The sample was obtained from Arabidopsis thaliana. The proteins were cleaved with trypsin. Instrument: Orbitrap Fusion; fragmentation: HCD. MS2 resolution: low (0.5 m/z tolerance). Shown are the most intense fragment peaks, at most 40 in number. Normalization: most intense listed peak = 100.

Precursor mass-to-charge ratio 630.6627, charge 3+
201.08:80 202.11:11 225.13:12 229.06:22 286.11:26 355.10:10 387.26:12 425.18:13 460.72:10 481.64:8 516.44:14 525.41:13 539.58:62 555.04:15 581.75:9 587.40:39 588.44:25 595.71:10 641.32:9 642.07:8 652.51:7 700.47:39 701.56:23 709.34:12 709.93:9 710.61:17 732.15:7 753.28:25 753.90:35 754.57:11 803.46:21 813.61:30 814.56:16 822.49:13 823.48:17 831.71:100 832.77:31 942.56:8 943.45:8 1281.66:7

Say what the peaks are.
  201.08 a2
  229.06 b2
  286.11 b3
  387.26 y3
  516.44 y4
  539.58 b10++
  555.04 y15+++
  587.40 y5
  595.71 b11++
  641.32 y11++
  652.51 b12++
  700.47 y6
  701.56 y6 isotope
  709.93 y12++
  753.28 y13++
  813.61 y7
  814.56 y7 isotope
  822.49 y15-H2O++
  831.71 y15++
  942.56 y8
  1281.66 y11

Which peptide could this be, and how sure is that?
DLGVSHSDHEILAEVLR
Match probability: 99%
Also possible: none

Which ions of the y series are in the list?
y3, y4, y5, y6, y7, y8, y11, y12, y13 and y15.

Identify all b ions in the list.
b2, b3, b10, b11 and b12.

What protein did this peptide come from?
Nuclear pore complex protein NUP160 (NUP160, Q9C811), residues 545 to 561 (not unique: other genes encoding it, 2).